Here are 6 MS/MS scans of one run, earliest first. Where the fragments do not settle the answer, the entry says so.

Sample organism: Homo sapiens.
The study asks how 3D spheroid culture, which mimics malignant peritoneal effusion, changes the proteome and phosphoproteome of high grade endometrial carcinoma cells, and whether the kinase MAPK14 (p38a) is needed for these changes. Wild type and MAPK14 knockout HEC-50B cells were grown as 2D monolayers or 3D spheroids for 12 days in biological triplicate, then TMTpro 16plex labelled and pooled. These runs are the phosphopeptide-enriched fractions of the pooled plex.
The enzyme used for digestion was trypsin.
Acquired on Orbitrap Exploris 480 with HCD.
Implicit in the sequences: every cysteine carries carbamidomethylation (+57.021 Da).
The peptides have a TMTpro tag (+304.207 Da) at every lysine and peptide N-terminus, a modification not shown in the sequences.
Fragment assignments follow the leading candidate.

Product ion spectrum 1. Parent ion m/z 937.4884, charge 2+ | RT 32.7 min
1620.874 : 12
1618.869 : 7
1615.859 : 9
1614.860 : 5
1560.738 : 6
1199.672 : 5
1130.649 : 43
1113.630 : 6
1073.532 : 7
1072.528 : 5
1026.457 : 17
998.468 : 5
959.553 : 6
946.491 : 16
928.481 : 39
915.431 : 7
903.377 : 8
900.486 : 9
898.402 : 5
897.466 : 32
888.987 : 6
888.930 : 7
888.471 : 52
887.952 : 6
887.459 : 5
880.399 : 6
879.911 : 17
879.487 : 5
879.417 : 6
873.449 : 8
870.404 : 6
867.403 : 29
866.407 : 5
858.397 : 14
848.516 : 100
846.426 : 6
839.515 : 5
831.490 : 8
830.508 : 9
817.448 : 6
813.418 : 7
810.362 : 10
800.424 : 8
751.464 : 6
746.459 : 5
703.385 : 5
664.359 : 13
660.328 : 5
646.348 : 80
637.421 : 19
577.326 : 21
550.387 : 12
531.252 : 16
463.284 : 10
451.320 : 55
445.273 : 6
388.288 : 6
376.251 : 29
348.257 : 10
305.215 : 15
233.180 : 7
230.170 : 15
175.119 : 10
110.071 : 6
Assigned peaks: {"451.320": "y1 +K", "550.387": "y2 +V", "637.421": "y3 +S", "751.464": "y4 +N", "848.516": "y5 +P", "1130.649": "y8 +PGQ", "376.251": "b1 +A", "463.284": "b2 +S", "577.326": "b3 +N", "898.402": "b6 +S(ph)PG", "1026.457": "b7 +Q", "830.508": "y5-H2O", "831.490": "y5-NH3", "959.553": "y6-NH3", "1113.630": "y8-NH3", "1199.672": "y9-H3PO4", "445.273": "b2-H2O", "646.348": "b4-H3PO4", "800.424": "b6-H3PO4", "348.257": "a1", "870.404": "a6", "998.468": "a7", "928.481": "precursor-H2O++", "305.215": "tag ion"}
Ranking: {"ASNS(ph)PGQPNSVK": "99%"}
Matched intensity: 56%
From protein: RNA-binding protein 25 (RBM25, P49756)
Location: 674-685
Protein's organism: Homo sapiens
Cleavage: one end was not made by the enzyme

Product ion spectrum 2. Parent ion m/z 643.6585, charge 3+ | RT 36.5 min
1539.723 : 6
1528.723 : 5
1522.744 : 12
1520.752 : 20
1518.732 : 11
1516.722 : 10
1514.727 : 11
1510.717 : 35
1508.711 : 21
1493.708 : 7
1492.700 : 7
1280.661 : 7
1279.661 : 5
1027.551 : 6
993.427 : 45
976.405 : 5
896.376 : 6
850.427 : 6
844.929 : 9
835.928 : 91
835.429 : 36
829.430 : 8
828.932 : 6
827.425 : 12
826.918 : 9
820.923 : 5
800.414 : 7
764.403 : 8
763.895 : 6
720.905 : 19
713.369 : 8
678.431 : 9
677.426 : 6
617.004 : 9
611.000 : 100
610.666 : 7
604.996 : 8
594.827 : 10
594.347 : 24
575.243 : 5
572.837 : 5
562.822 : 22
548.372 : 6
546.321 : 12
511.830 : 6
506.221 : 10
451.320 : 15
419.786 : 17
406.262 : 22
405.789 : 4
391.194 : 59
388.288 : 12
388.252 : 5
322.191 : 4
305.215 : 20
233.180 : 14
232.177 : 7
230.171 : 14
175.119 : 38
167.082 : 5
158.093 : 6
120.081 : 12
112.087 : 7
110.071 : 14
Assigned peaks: {"175.119": "y1 +R", "391.194": "y3 +SE", "506.221": "y4 +D", "406.262": "b1 +T", "419.786": "b2++ +K", "511.830": "b4++ +PS", "158.093": "y1-NH3", "575.243": "y5-H3PO4", "896.376": "y8-H3PO4", "993.427": "y9-H3PO4", "713.369": "y10-H3PO4++", "720.905": "b8-H3PO4++", "611.000": "precursor-H3PO4+++", "112.087": "immonium R-NH3", "120.081": "immonium F", "305.215": "tag ion"}
Ranking: {"TKPSSFS(ph)DSER": "90%", "TKPSS(ph)FSDSER": "10%"}
Positional isomers that this scan does not fully resolve.
Matched intensity: 39%
From protein: LEM domain-containing protein 2 (LEMD2, Q8NC56)
Location: 493-503
Protein's organism: Homo sapiens
Cleavage: one end was not made by the enzyme

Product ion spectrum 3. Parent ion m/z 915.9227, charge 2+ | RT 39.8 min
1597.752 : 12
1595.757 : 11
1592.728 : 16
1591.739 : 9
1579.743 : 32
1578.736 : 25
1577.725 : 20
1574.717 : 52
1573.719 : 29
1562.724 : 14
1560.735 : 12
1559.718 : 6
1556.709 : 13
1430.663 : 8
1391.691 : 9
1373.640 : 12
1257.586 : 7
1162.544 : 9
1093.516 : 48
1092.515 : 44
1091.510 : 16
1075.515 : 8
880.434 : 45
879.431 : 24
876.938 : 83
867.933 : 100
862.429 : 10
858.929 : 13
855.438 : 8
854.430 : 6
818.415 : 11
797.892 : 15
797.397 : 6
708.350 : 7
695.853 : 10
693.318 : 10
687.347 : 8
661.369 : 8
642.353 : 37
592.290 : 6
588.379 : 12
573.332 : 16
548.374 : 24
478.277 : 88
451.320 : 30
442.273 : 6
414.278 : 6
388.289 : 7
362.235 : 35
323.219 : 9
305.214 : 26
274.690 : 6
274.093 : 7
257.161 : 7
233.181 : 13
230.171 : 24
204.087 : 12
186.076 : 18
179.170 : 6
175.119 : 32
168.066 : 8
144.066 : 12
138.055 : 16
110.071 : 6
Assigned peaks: {"175.119": "y1 +R", "478.277": "y4 +GFV", "879.431": "y8", "1091.510": "y10 +PD", "362.235": "b1 +G", "573.332": "b3 +PN", "257.161": "y2-NH3", "642.353": "b4-H3PO4", "854.430": "b6-H3PO4", "305.214": "tag ion"}
Ranking: {"GPNS(ph)PDTANDGFVR": "90%"}
Matched intensity: 23%
Cleavage: one end was not made by the enzyme

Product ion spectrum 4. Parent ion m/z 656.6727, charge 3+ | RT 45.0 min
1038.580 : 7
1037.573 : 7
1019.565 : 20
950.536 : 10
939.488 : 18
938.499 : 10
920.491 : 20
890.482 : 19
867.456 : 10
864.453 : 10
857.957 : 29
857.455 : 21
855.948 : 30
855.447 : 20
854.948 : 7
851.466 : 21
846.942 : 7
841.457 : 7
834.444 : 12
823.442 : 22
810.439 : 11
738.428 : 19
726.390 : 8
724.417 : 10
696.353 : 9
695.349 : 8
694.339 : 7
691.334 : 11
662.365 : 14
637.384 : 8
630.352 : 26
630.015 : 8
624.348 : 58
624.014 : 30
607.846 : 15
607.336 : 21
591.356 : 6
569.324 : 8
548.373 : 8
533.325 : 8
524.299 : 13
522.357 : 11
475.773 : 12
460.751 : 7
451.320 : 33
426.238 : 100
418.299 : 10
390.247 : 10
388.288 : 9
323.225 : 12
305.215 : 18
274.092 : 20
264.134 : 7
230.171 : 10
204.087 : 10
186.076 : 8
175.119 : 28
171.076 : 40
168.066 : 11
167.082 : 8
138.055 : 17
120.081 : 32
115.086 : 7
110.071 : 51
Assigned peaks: {"175.119": "y1 +R", "851.466": "b4", "426.238": "b4++", "950.536": "b5 +V", "475.773": "b5++", "524.299": "b6++ +P", "726.390": "y7-H3PO4", "823.442": "y8-H3PO4", "920.491": "y9-H3PO4", "460.751": "y9-H3PO4++", "1019.565": "y10-H3PO4", "591.356": "b2-NH3", "834.444": "b4-NH3", "607.336": "b8-H3PO4++", "624.014": "precursor-H3PO4+++", "120.081": "immonium F", "305.215": "tag ion", "624.348": "precursor-H3PO4+++ 13C"}
Ranking: {"FRQDVPPS(ph)PSQVAR": "80%", "FRQDVPPSPS(ph)QVAR": "5%"}
Positional isomers that this scan does not fully resolve.
From protein: Partitioning defective 3 homolog (PARD3, Q8TEW0)
Location: 1328-1341
Protein's organism: Homo sapiens

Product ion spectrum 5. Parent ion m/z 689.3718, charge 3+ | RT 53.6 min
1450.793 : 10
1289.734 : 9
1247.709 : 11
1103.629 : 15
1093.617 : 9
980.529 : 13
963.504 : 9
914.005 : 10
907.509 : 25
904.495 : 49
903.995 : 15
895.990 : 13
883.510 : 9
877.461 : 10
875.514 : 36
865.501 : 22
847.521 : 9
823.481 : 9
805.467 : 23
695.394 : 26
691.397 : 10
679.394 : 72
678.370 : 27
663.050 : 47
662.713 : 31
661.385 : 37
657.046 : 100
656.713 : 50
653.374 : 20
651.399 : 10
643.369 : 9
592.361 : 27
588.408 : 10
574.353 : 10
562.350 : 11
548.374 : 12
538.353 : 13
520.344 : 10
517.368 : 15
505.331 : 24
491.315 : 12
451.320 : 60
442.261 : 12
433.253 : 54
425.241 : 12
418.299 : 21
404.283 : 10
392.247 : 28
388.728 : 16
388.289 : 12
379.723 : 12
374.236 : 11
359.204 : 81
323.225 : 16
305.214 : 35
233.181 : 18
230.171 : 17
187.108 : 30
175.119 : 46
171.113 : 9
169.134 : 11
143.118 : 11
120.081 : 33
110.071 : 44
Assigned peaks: {"175.119": "y1 +R", "359.204": "y3 +PS", "392.247": "b1 +S", "505.331": "b2 +I", "592.361": "b3 +S", "679.394": "b4 +S", "875.514": "b6 +PV", "1103.629": "b8 +LD", "695.394": "y6-H3PO4", "865.501": "y8-H3PO4", "433.253": "y8-H3PO4++", "980.529": "y9-H3PO4", "1093.617": "y10-H3PO4", "1289.734": "y12-H3PO4", "574.353": "b3-H2O", "661.385": "b4-H2O", "805.467": "b13-H3PO4++", "651.399": "a4", "847.521": "a6", "656.713": "precursor-H3PO4+++", "425.241": "int(PVLD)", "305.214": "tag ion", "657.046": "precursor-H3PO4+++ 13C"}
Ranking: {"SISSPVLDAVPRT(ph)PSR": "99%"}
Matched intensity: 50%
From protein: Serine/arginine repetitive matrix protein 2 (SRRM2, Q9UQ35)
Location: 1401-1416
Protein's organism: Homo sapiens
Cleavage: one end was not made by the enzyme

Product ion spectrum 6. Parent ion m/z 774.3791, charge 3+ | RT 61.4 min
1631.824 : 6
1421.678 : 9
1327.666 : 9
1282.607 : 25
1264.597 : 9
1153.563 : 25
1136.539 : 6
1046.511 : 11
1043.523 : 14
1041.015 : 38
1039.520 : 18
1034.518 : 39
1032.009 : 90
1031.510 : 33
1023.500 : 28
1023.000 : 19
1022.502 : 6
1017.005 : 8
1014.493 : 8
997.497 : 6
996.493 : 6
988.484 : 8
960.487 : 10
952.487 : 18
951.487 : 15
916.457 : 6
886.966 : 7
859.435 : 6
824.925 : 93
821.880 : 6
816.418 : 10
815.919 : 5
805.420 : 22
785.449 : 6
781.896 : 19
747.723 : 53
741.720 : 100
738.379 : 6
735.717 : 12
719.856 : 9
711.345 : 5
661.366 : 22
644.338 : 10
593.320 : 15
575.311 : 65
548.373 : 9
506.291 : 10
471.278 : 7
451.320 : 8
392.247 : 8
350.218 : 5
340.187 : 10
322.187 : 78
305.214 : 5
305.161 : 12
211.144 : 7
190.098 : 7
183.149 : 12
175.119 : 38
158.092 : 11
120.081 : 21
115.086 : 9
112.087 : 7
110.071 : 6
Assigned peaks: {"175.119": "y1 +R", "322.187": "y2 +F", "661.366": "y5 +PLE", "805.420": "y7 +GS", "952.487": "y8 +F", "1153.563": "y10 +NS", "719.856": "y12++ +RE", "824.925": "y14++ +PL", "392.247": "b1 +S", "506.291": "b2 +N", "1039.520": "b6", "1282.607": "b8 +EN", "158.092": "y1-NH3", "305.161": "y2-NH3", "644.338": "y5-NH3", "1136.539": "y10-NH3", "1421.678": "y12-NH3", "711.345": "y12-NH3++", "1631.824": "y14-NH3", "815.919": "y14-H2O++", "816.418": "y14-NH3++", "859.435": "y15-H3PO4++", "916.457": "y16-H3PO4++", "575.311": "b3-H3PO4", "785.449": "b5-H3PO4", "1022.502": "b6-NH3", "471.278": "b6-H3PO4++", "1264.597": "b8-H2O", "738.379": "b11-H3PO4++", "781.896": "b12-H3PO4++", "821.880": "b12-H2O++", "886.966": "b14-H3PO4++", "951.487": "b15-H3PO4++", "741.720": "precursor-H3PO4+++", "183.149": "int(PL-CO)", "211.144": "int(PL)", "340.187": "int(PLE)", "112.087": "immonium R-NH3", "120.081": "immonium F", "305.214": "tag ion"}
Ranking: {"SNS(ph)PLRENSFGSPLEFR": "99%"}
Matched intensity: 63%
From protein: Serine/arginine repetitive matrix protein 2 (SRRM2, Q9UQ35)
Location: 1318-1334
Protein's organism: Homo sapiens
Cleavage: one end was not made by the enzyme